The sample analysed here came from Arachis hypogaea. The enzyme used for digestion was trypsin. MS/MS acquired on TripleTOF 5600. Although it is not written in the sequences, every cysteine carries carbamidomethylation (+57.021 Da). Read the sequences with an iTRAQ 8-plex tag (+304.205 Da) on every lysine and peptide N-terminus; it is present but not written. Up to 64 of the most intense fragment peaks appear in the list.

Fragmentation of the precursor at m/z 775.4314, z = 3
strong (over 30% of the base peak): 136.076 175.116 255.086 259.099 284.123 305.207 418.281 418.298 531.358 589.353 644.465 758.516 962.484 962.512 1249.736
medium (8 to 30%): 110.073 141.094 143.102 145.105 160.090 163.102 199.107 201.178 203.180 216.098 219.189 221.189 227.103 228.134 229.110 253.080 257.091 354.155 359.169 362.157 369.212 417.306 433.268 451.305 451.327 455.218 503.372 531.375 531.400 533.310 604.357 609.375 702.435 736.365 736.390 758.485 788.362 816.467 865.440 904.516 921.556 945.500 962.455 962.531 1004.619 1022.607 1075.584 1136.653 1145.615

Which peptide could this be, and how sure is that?
1) LLLNYTNLIPEGLYLDR (99%)

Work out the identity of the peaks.
175.116 = y1 | 736.390 = y6 | 865.440 = y7 | 962.484 = y8 | 1075.584 = y9 | 418.298 = b1 | 531.375 = b2 | 644.465 = b3 | 758.516 = b4 | 921.556 = b5 | 1022.607 = b6 | 1136.653 = b7 | 1249.736 = b8 | 945.500 = y16-NH3 2+ | 1004.619 = b6-H2O | 503.372 = a2 | 284.123 = internal PEG | 136.076 = immonium Y

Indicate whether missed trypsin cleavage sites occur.
No, none.

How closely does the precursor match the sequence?
Taking 775.4438 as the calculated m/z, the error equals -15.9 ppm.

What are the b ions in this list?
b1, b2, b3, b4, b5, b6, b7 and b8.

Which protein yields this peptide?
ABC1 atypical kinase-like domain-containing protein (Ahy_B10g106113, A0A444X9V4), residues 355 to 371.